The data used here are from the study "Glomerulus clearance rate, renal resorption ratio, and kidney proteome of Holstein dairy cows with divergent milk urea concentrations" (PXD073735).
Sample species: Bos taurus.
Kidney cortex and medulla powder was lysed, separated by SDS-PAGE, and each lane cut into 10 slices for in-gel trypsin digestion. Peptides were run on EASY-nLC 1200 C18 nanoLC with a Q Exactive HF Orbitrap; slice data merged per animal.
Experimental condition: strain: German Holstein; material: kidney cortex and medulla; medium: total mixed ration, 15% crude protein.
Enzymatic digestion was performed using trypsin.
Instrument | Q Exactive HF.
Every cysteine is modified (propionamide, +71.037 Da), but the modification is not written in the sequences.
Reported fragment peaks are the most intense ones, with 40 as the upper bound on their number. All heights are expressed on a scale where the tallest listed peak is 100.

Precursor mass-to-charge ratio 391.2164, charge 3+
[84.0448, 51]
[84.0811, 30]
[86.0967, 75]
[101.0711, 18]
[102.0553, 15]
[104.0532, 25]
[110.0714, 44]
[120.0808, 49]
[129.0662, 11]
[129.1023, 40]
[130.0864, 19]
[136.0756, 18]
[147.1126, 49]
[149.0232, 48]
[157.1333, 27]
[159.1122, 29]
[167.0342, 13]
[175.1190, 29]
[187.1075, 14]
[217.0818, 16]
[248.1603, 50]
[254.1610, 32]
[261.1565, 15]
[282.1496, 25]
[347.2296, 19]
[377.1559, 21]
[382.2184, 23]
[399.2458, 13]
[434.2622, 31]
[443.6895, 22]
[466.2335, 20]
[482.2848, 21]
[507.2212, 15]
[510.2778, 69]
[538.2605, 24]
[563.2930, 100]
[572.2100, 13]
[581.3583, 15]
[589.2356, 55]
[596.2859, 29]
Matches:
* RPQQVPGYAR, 99%
Molecular formula: C51H82N18O14
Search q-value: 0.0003
Protein match: Complement factor B (CFB, P81187)
Location: 727-736
Observed mass: 1170.627 Da
Residues whose order the peaks leave open: R1-P2, P6-A9
Explained peaks: 84.04 (immonium Q-NH3) | 101.07 (immonium Q) | 136.08 (immonium Y) | 175.12 (y1) | 254.16 (b2) | 282.15 (y5++) | 382.22 (b3) | 482.28 (a4) | 510.28 (b4) | 563.29 (y5)